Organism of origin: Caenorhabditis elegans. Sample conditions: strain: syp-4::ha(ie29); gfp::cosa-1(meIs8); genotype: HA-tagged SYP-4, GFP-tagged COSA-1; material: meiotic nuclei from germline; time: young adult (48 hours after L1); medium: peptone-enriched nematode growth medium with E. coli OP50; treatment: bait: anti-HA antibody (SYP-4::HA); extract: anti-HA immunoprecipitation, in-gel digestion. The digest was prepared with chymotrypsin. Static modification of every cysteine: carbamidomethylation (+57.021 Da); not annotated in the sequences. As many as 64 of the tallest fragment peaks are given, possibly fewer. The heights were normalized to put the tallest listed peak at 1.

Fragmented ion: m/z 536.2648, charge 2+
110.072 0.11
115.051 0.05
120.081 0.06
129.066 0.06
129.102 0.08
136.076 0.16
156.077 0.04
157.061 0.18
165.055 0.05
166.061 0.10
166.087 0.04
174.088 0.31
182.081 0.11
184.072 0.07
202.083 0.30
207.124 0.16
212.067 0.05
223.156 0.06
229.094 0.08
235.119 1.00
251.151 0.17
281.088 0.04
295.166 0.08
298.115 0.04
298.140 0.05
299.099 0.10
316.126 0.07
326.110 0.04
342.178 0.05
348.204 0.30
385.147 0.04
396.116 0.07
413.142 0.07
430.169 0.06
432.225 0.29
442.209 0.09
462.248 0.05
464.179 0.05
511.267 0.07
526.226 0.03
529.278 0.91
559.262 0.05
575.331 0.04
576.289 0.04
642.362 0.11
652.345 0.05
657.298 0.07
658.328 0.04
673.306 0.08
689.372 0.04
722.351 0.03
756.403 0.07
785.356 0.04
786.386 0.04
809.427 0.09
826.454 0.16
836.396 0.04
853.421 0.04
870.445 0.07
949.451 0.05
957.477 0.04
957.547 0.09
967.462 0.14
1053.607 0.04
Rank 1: NSNNLPHLY
Match confidence: secure, 99%
Modified residues: none; Elemental formula: C47H70N14O15; Calculated monoisotopic mass: 1070.5145 Da; Precursor error: +0.5 ppm; Share of listed intensity explained: 69%; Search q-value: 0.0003; Protein: RNA polymerase-associated protein LEO1 (leo-1, Q17431); Protein positions: 259-267; Protein's organism: Caenorhabditis elegans; Observed mass: 1070.515 Da
What each peak is: 110.072 [H immonium], 136.076 [Y immonium], 174.088 [a2], 182.081 [y1], 184.072 [b2-H2O], 202.083 [b2], 207.124 [int. PH-CO], 223.156 [int. HL-CO], 229.094 [int. NN], 235.119 [int. PH], 251.151 [int. HL], 295.166 [y2], 298.115 [b3-H2O], 299.099 [b3-NH3], 316.126 [b3], 342.178 [int. NNL], 348.204 [int. LPH], 413.142 [b4-NH3], 430.169 [b4], 432.225 [y3], 462.248 [int. NLPH], 511.267 [y4-H2O], 526.226 [b5-NH3], 529.278 [y4], 642.362 [y5], 756.403 [y6], 853.421 [y7-NH3], 870.445 [y7], 957.477 [y8]